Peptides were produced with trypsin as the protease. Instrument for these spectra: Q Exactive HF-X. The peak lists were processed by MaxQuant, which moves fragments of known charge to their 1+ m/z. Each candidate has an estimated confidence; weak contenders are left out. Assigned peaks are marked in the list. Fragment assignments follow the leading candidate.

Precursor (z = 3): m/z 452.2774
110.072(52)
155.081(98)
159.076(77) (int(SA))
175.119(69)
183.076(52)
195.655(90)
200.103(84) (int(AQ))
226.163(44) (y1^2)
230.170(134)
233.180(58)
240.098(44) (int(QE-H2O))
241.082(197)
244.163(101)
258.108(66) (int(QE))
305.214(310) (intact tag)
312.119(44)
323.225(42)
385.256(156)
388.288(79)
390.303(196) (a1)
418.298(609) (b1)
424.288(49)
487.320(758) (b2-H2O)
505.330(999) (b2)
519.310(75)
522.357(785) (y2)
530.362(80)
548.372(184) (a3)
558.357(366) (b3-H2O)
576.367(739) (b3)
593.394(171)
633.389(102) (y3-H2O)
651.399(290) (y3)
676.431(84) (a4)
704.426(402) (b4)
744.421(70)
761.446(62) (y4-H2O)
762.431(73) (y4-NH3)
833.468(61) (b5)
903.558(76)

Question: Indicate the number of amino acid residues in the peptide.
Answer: It contains 7 residues.

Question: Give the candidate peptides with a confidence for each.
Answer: (tmtpro)-ISAQEAK(tmtpro) (firm)